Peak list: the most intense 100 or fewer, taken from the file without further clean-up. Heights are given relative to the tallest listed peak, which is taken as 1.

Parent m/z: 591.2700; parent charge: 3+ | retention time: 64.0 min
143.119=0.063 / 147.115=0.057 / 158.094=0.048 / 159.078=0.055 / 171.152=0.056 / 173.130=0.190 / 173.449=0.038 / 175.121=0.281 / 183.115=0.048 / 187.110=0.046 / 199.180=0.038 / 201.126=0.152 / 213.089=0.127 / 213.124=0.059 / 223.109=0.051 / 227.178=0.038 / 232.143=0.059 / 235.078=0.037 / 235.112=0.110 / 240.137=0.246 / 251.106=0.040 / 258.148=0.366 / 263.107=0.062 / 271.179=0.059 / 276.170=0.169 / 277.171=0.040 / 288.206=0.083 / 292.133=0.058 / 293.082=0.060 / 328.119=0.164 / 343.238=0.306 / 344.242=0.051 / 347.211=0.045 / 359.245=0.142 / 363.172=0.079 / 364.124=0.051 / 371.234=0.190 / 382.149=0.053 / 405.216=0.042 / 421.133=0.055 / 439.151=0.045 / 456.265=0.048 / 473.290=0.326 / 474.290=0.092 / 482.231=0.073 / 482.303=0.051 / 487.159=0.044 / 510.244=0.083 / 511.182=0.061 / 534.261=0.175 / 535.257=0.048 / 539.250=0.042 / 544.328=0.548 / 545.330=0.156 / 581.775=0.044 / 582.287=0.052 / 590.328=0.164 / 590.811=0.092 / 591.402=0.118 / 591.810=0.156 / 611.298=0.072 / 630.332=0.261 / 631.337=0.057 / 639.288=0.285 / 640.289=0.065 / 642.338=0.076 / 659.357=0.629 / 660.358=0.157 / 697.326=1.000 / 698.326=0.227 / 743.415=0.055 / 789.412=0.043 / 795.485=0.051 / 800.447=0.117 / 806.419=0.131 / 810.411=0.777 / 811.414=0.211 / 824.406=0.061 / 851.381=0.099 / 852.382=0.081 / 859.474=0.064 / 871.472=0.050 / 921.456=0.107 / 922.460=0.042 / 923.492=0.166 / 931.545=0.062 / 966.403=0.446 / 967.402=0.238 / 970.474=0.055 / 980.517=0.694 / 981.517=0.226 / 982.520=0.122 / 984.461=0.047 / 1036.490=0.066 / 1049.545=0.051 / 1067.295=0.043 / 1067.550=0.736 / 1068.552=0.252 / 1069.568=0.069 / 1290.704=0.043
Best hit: KFAM(diox)EPDDFDANALR - 90%
PTMs: dioxidation on M4
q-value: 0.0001
Order not fixed by the main ion series: K1-F2
Marked peaks: 659.36 y6+, 544.33 y5+, 966.40 b8+, 473.29 y4+, 639.29 b5+, 175.12 y1+, 967.40 b8+ isotope, 276.17 b2+, 328.12 internal-PDD, 660.36 y6+ isotope, 545.33 y5+ isotope, 359.25 y3+, 806.42 y7+, 921.46 y8+, 851.38 b7+, 474.29 y4+ isotope, 510.24 b4+, 288.21 y2+, 852.38 b7+ isotope, 642.34 y6-NH3+, 1036.49 y9+, 640.29 b5+ isotope, 271.18 y2-NH3+, 382.15 internal-FAM(diox), 364.12 internal-AM(diox)E, 456.27 y4-NH3+, 158.09 y1-NH3+, 347.21 b3+, 789.41 y7-NH3+, 922.46 y8+ isotope, 277.17 b2+ isotope

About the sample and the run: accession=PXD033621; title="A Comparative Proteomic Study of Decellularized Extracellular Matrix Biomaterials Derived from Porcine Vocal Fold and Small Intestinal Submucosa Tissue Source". Sample origin: Sus scrofa. Sample details: material: small intestinal submucosa; treatment: decellularized (commercial). Protein digestion was performed with trypsin. Data acquired on Orbitrap Fusion.